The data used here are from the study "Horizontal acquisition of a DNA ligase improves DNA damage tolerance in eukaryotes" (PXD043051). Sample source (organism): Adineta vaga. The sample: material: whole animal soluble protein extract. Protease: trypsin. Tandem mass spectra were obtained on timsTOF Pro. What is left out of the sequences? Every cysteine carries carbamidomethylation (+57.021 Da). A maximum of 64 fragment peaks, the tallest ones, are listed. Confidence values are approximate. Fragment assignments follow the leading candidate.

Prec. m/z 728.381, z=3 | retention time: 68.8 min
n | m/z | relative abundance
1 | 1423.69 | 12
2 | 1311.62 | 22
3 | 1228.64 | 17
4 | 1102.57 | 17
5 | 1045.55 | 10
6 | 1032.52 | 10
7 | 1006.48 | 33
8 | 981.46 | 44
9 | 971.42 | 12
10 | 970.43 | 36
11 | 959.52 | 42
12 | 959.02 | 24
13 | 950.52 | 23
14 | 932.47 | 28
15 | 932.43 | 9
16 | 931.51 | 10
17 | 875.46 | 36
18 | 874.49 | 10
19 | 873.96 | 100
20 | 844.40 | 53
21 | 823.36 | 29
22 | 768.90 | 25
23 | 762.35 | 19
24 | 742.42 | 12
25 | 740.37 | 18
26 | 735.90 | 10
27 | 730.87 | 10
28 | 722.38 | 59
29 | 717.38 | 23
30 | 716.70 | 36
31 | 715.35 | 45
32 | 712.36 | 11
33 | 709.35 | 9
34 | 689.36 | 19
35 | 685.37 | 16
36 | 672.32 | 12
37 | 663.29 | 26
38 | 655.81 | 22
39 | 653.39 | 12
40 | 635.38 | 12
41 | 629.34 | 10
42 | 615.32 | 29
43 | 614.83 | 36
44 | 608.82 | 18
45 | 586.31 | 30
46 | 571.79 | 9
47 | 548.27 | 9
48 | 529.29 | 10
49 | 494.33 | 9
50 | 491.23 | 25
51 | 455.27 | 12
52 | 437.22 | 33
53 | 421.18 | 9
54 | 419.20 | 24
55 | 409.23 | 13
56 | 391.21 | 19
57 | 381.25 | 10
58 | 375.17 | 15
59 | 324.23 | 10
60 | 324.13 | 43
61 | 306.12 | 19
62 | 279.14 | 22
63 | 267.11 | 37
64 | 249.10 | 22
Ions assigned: no assignments
What it could be: unidentified